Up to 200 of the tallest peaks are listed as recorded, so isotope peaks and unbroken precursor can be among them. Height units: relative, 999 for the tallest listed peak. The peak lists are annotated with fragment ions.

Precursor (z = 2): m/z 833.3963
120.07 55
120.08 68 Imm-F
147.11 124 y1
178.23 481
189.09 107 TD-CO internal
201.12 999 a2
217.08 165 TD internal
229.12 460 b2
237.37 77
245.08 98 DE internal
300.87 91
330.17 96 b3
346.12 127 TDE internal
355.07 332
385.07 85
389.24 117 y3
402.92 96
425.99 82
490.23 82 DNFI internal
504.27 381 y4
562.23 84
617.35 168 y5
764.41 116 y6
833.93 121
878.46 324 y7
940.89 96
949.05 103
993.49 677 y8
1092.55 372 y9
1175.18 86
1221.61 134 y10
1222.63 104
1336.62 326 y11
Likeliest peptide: DLTDEVDNFIDLEK
Confidence in the match: 99%
Could also be: none
Modifications: none | Molecular formula: C72H112N16O29 | Calculated monoisotopic mass: 1664.7781 Da | Error: -0.0 ppm | Explained intensity: 72% | Bond coverage: 11 of 13 | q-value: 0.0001 | Order not fixed by the main ion series: D1-L2, L12-E13

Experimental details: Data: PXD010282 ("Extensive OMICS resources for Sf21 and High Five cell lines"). Species in the dataset: Spodoptera frugiperda and Trichoplusia ni. Experimental condition: strain: High Five; material: cells; extract: tryptic peptides, high pH reversed-phase prefractionated; method: MaxQuant Andromeda peak list, HCD FTMS. Digestion of the proteins employed trypsin. Multiply charged fragments may be listed at their singly charged m/z, since the data were charge-deconvoluted.